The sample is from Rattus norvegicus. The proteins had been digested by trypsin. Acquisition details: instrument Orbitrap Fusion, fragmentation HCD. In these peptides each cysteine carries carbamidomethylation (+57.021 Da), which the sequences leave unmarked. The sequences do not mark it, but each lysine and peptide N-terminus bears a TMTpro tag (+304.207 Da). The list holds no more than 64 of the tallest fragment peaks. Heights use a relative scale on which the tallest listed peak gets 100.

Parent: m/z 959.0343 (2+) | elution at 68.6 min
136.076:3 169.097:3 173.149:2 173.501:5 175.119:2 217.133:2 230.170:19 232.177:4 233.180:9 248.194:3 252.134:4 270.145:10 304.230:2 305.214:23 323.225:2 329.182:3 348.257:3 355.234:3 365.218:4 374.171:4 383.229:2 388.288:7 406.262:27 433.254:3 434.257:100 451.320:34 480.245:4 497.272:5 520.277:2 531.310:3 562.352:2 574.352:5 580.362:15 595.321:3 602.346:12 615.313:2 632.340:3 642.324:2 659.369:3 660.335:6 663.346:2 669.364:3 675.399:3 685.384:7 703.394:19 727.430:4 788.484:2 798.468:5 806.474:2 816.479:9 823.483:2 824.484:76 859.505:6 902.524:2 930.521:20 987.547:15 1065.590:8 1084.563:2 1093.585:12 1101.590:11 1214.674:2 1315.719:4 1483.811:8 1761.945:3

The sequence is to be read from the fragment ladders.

The precursor has m/z 959.0343 and charge 2+, which gives a neutral mass of 1916.054 Da.

Beginning at water plus a proton (19.018), read the y ions from the C-terminus:
y1 451.320: +432.302 = K(+304.21)
y2 580.362: +129.042 = E
y3 727.430: +147.068 = F
y4 824.484: +97.054 = P
y5 987.547: +163.063 = Y
y6 1101.590: +114.043 = N
y7 1214.674: +113.084 = L/I
y8 1315.719: +101.045 = T
y10 1483.811: +168.092 = tentatively A + P, order unknown
Mass difference, last y ion to MH+: 433.25 = E with the terminal +304.21

b ladder, starting at 1.007 for a proton, read from the N-terminus:
b1 434.257: +433.250 = E with the terminal +304.21
b2 531.310: +97.053 = P
b3 602.346: +71.036 = A
b4 703.394: +101.048 = T
b5 816.479: +113.085 = L/I
b6 930.521: +114.042 = N
b7 1093.585: +163.064 = Y

The matched peptide is EPATINYPFEK, calculated mass 1916.054 Da. Caveat: nothing in these steps tells L from I.

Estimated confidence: 0.99
What each peak is: 136.08 (imm(Y)), 169.10 (int PA), 252.13 (int PAT-18), 270.15 (int PAT), 305.21 (whole tag), 329.18 (int TIN), 374.17 (int PFE), 383.23 (int PATI), 406.26 (a1), 434.26 (b1), 451.32 (y1), 497.27 (int PATIN), 531.31 (b2), 562.35 (y2-18), 574.35 (a3), 580.36 (y2), 602.35 (b3), 660.34 (int PATINY), 675.40 (a4), 685.38 (b4-18), 703.39 (b4), 727.43 (y3), 788.48 (a5), 798.47 (b5-18), 806.47 (y4-18), 816.48 (b5), 824.48 (y4), 902.52 (a6), 930.52 (b6), 987.55 (y5), 1065.59 (a7), 1084.56 (y6-17), 1093.59 (b7), 1101.59 (y6), 1214.67 (y7), 1315.72 (y8), 1483.81 (y10)